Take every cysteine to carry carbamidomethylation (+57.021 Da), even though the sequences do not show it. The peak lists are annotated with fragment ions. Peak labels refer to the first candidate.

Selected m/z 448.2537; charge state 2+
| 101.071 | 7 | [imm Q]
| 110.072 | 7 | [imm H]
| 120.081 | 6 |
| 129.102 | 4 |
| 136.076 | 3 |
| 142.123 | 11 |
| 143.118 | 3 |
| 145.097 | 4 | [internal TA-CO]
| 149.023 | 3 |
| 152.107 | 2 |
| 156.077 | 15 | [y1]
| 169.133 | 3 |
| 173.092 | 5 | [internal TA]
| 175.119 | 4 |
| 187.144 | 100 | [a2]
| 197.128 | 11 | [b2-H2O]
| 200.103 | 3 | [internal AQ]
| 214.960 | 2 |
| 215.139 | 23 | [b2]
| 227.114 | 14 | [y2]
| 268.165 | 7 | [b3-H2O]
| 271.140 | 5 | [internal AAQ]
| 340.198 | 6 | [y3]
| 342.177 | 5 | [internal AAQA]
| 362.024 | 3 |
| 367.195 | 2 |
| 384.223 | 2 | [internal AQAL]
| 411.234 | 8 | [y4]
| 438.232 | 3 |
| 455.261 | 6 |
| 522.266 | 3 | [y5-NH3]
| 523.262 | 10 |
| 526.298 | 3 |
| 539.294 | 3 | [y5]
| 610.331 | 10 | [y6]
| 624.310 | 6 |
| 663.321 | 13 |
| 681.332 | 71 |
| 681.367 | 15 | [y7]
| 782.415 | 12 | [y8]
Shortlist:
* ITAAQALAH (very strong)
PTMs: none; Molecular formula: C39H66N12O12; Monoisotopic mass: 894.4923 Da; Error: +0.6 ppm; Explained intensity: 62%; Backbone bonds with an ion: 8 of 8; Organism: Homo sapiens; Measured neutral mass: 894.493 Da; Peptide ends: one end was not made by the enzyme; Residues the ladder does not order: none

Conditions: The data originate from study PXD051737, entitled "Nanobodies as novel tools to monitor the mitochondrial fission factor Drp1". The material is from Homo sapiens. The sample: strain: U2OS; material: cell lysate pull-down (bound fraction); extract: nanotrap immunoprecipitation. Proteolysis: trypsin. Mass spectrometer: Q Exactive HF. Note that fragments of known charge are reported as if singly charged.